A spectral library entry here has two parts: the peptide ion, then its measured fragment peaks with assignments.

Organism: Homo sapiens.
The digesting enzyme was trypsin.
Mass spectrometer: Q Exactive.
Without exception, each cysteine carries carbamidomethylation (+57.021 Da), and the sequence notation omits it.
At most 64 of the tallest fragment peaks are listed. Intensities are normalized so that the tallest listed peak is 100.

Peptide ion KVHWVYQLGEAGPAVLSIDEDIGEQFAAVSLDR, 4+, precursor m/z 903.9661
143.12 15 [LG-CO internal], 155.08 8 [GP internal], 171.08 11, 171.11 21 [LG internal], 175.12 31 [y1], 187.14 9, 197.13 8, 201.12 21 [LS internal], 215.14 17, 242.15 7 [QL internal],
243.13 7, 254.15 12, 259.18 6, 290.14 7 [y2], 310.21 7, 365.18 8, 367.23 24, 385.25 6, 468.09 7, 490.26 87 [y4],
589.33 42 [y5], 650.37 8 [b5], 660.36 52 [y6], 731.40 93 [y7], 742.39 10, 770.40 9, 803.38 7, 818.44 39 [b15^2], 878.47 86 [y8], 898.46 23,
900.42 38, 907.44 7, 916.44 8, 945.48 7, 956.48 11, 962.51 6, 969.51 20, 979.00 7, 990.52 7, 1006.52 47 [y9],
1034.48 26, 1082.58 39, 1099.55 9, 1100.58 12, 1135.57 7 [y10], 1154.58 52 [b21^2], 1164.48 20, 1165.00 7, 1192.60 83 [y11], 1194.57 7,
1214.50 21, 1240.64 13 [b10], 1368.69 22 [b12], 1536.78 45 [b14], 1636.85 48, 1649.86 17, 1748.94 41 [b16], 1797.85 76, 1817.96 25 [b17-H2O], 1835.96 20 [b17],
1960.89 100, 1977.98 15 [y18], 2068.94 48, 3296.70 46
ID confidence: very high, 99%

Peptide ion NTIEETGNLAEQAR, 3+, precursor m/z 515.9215
143.12 4, 147.11 4, 171.08 4, 171.11 5, 173.09 9 [AE-CO internal], 175.12 18 [y1], 183.11 4, 187.14 4 [TI-CO internal], 188.10 7 [a2], 198.09 4 [b2-H2O],
199.18 4, 200.14 5, 201.09 8 [AE internal], 215.14 5 [TI internal], 216.10 9 [b2], 237.13 5, 240.13 5, 243.11 3, 243.13 6 [IE internal], 246.16 8 [y2],
259.09 3 [EE internal], 273.12 4 [TGN internal], 304.16 3, 311.17 5 [b3-H2O], 329.18 5 [b3], 357.19 4 [y3-NH3], 364.17 3, 374.21 22 [y3], 377.19 6, 388.23 9,
458.22 5 [b4], 485.25 4 [y4-H2O], 487.29 17, 490.28 16, 503.26 81 [y4], 518.31 21, 568.24 4, 569.25 4, 574.29 100 [y5], 587.26 4 [b5],
589.35 16, 591.24 5, 600.38 7, 617.32 3, 671.30 3, 673.34 4, 681.31 4, 687.38 13 [y6], 712.34 3, 717.41 4,
727.32 6 [b7-H2O], 729.42 4, 730.43 6, 801.43 5 [y7], 804.47 6, 831.45 16, 841.37 6 [b8-H2O], 842.35 6 [b8-NH3], 858.45 17, 930.51 5,
959.48 4 [y9], 1096.39 12, 1209.47 6, 1260.54 3
ID confidence: very high, 99%

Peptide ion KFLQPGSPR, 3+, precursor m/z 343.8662
140.14 13, 141.10 7, 143.12 31, 147.11 68, 157.13 15, 158.09 19 [y1-NH3], 159.09 5, 171.11 5, 173.13 24, 175.12 100 [y1],
187.11 18, 187.14 24, 193.05 6, 195.11 7, 197.13 9, 197.16 6, 199.18 24, 200.14 8, 201.12 17, 207.11 28,
209.09 7, 212.14 17, 215.14 5, 223.02 42, 226.12 33, 241.03 34, 246.12 7, 254.14 56, 257.09 22, 257.14 20 [y5^2],
261.15 49, 269.14 19, 270.12 22, 272.17 33 [y2], 288.20 46, 297.13 24, 313.02 6, 327.08 18, 339.24 5, 359.20 38 [y3],
363.19 25, 374.24 21, 389.25 31 [b3], 398.21 20 [y4-H2O], 399.23 11, 406.28 23, 416.22 41 [y4], 416.26 39, 417.24 31, 428.26 28,
462.25 31, 473.28 20, 476.28 15, 496.26 8, 500.28 23 [b4-NH3], 504.27 28, 513.28 80 [y5], 518.29 8, 575.34 25, 577.33 15,
579.30 6, 600.32 14, 670.36 32, 920.44 18
ID confidence: very high, 99%

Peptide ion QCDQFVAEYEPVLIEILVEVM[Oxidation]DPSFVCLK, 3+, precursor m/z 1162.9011
147.03 2, 153.64 2, 169.13 4 [PV-CO internal], 197.13 7 [PV internal], 205.64 2, 206.87 2, 211.68 2, 211.78 2, 215.14 3 [IE-CO internal], 222.42 2,
227.17 2 [LI internal], 243.13 5 [IE internal], 266.36 3, 310.21 20 [PVL internal], 347.90 3, 382.06 3, 404.12 5 [b3], 414.30 3, 420.23 50 [y3], 515.15 5 [b4-NH3],
519.29 8 [y4], 552.34 7 [PVLIE internal], 662.22 8 [b5-NH3], 679.24 4 [b5], 733.83 4, 761.28 7 [b6-NH3], 778.32 8 [b6], 790.86 4, 807.57 4, 847.39 7,
849.35 7 [b7], 850.45 100 [y7], 965.47 18 [y8], 978.40 8 [b8], 981.70 4, 1048.51 7 [y9-CH4SO], 1112.49 14 [y9], 1114.50 4, 1211.57 12 [y10], 1243.57 4,
1270.50 21 [b10], 1271.49 29, 1272.52 11, 1340.63 14 [y11], 1341.62 33, 1420.87 4, 1439.67 17 [y12], 1467.64 11
ID confidence: very high, 99%